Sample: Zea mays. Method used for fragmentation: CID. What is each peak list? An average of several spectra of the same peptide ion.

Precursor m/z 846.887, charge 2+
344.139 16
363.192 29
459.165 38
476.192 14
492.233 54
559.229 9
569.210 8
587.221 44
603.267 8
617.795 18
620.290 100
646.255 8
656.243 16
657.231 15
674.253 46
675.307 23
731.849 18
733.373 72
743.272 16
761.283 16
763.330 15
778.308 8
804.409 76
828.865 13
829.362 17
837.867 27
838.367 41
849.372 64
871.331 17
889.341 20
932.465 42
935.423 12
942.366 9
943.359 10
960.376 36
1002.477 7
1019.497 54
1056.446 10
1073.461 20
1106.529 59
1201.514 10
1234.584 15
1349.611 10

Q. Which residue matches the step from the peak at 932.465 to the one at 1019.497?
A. The gap equals 87.032 and corresponds to serine (S), which has a residue mass of 87.032.

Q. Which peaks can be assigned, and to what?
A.
b3	344.139
y3	363.192
b4	459.165
y4	492.233
a5	559.229
b5-H2O	569.210
b5	587.221
y5-NH3	603.267
y11++	617.795
y5	620.290
a6	646.255
b6-H2O	656.243
b6-NH3	657.231
b6	674.253
y12++	675.307
y13++	731.849
y6	733.373
b7-H2O	743.272
b7	761.283
y7	804.409
parent-H2O++	837.867
parent-NH3++	838.367
b8-H2O	871.331
b8	889.341
y8	932.465
b9-H2O	942.366
b9-H2O iso1	943.359
b9	960.376
y9-NH3	1002.477
y9	1019.497
b10	1073.461
y10	1106.529
b11	1201.514
y11	1234.584
y12	1349.611

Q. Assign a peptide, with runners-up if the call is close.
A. {"DDLDQSSQALQESTR": "99%"}

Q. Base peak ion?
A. The identity of the m/z 620.290 peak is y5: the last 5 residues (QESTR), charge 1+.